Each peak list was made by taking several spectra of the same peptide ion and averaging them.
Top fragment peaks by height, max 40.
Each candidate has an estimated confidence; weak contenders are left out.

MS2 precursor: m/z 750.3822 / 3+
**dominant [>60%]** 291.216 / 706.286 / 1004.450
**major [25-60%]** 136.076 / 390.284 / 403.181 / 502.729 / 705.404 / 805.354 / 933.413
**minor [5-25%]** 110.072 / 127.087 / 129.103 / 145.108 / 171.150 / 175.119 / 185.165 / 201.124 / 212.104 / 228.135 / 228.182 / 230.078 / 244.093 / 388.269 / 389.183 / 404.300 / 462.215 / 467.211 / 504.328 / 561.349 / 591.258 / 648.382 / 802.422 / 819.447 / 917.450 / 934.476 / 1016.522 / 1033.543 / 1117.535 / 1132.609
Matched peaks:
y1 +K[iTRAQ4plex] 291.22
y2 +V 390.28
y3 +N 504.33
y4 +G 561.35
y5 +S 648.38
y6 +G 705.40
y7 +N 819.45
y8 +D 934.48
y9 +V 1033.54
y10 +V 1132.61
b3 +[iTRAQ4plex]-MGE 462.22
b4 +E 591.26
b5 +D 706.29
b6 +V 805.35
b7 +Q 933.41
b8 +A 1004.45
b9 +L 1117.54
y7-NH3 802.42
y8-NH3 917.45
y9-NH3 1016.52
int(VQ) 228.14
int(DN) 230.08
cleaved tag 145.11
Leading candidate: [iTRAQ4plex]-MGEEDVQALVVDNGSGNVK[iTRAQ4plex] [high]
Formula: C88[13C]6H157N25[15N]2O34S; Theoretical neutral mass: 2248.1249 Da; Backbone bonds with an ion: 16 of 18; Protein: Actin-1 (ACT1, Q8I4X0); Location: 1-19

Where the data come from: Derived from Plasmodium falciparum. Fragmentation = HCD.